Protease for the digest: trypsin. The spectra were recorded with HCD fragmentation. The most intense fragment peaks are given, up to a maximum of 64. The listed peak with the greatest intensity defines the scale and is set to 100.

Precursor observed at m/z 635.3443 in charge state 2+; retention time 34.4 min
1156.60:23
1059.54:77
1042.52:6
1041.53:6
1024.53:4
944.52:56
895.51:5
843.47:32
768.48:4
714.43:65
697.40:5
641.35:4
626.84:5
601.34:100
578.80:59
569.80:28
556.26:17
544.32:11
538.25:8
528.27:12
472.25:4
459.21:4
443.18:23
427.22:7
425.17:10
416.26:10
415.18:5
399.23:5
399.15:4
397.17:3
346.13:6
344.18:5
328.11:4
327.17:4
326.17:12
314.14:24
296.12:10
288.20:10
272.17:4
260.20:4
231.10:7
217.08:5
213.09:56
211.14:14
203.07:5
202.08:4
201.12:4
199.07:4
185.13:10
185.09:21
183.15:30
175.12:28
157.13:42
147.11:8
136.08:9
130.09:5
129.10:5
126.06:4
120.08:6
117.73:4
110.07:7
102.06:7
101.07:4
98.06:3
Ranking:
1. LPDTELGQQIR - 99%
Error: +1.2 ppm
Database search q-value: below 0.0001
Observed mass: 1268.674 Da
Residues the ladder does not order: none
Interpreted peaks:
175.12: y1
288.20: y2
416.26: y3
544.32: y4
601.34: y5
714.43: y6
843.47: y7
944.52: y8
1059.54: y9
1156.60: y10
578.80: y10^2
211.14: b2
326.17: b3
427.22: b4
556.26: b5
399.23: y3-17
697.40: y6-17
1041.53: y9-18
1042.52: y9-17
569.80: y10-18^2
538.25: b5-18
183.15: a2
528.27: a5
626.84: precursor-17^2
185.09: int PD-28
199.07: int DT-18
213.09: int PD
217.08: int DT
231.10: int TE
296.12: int PDT-18
314.14: int PDT
328.11: int DTE-18
344.18: int TEL
346.13: int DTE
443.18: int PDTE
459.21: int DTEL
101.07: Q immonium
102.06: E immonium